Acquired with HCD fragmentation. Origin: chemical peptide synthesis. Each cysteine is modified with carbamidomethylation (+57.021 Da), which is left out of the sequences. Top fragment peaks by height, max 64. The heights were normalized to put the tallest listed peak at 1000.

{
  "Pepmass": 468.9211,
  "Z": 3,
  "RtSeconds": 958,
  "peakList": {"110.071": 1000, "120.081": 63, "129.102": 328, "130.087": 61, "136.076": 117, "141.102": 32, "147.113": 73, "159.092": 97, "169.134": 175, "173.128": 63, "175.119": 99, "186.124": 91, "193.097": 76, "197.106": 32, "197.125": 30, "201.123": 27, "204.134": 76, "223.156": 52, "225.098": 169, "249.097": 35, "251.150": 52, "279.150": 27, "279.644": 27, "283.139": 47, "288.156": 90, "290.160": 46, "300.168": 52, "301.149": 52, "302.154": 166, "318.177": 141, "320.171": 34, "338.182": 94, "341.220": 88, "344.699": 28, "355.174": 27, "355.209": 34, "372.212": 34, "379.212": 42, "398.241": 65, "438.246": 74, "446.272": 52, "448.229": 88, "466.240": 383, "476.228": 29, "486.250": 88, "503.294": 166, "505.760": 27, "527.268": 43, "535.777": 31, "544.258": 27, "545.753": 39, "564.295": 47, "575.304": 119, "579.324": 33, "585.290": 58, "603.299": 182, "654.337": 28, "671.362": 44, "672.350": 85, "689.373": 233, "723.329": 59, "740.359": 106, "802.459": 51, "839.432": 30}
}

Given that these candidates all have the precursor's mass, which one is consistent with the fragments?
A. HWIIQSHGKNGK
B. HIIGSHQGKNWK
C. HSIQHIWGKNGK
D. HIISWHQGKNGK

Answer: C
A count of matched b and y ions gives 5 for A, 2 for B, 12 for C and 6 for D.

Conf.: 99%
Annotated peaks: y1+ (147.113), y2+ (204.134), y3+ (318.177), y4+ (446.272), y5+ (503.294), y6+ (689.373), y7+ (802.459), b2+ (225.098), b3+ (338.182), b4+ (466.240), b5+ (603.299), b5++ (302.154), y1-H2O+ (129.102), y1-NH3+ (130.087), y2-H2O+ (186.124), y3-H2O+ (300.168), y3-NH3+ (301.149), y6-NH3+ (672.350), b3-H2O+ (320.171), b4-H2O+ (448.229), b5-H2O+ (585.290), b9-NH3++ (535.777), a2+ (197.106), a4+ (438.246), a5+ (575.304), int SI-CO (173.128), int SI (201.123), int HI-CO (223.156), int HI (251.150), int IQH (379.212), immonium H (110.071), immonium W (159.092)